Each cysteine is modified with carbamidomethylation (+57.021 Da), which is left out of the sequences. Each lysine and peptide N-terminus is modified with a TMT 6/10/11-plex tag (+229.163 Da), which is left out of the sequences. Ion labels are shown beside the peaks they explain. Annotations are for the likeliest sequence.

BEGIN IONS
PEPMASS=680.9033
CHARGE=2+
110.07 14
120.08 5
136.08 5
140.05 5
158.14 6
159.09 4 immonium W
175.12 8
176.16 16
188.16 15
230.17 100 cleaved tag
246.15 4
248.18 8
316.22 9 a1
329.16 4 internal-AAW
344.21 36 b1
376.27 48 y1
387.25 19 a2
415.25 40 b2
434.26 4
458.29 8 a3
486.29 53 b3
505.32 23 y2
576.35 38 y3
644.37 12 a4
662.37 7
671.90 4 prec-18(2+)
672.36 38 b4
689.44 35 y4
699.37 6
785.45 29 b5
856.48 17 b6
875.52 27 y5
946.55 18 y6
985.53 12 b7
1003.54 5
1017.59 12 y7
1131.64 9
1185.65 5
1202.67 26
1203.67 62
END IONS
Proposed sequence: NAAWLAEK - 99%
PTMs: only the fixed ones
Molecular formula: C57[13C]8H103N13[15N]2O16
Calculated mass: 1359.7916 Da
Error: +0.3 ppm
Explained intensity: 74%
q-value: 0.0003
Protein: RNA helicase (NEMVEDRAFT_v1g89179, A7RPJ2)
Measured neutral mass: 1359.792 Da

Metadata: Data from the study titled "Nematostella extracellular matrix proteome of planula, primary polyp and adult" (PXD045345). The sample material stems from Nematostella vectensis. Sample conditions: material: decellularized mesoglea (extracellular matrix). Proteolysis was carried out with trypsin. Note that the instrument was Q Exactive.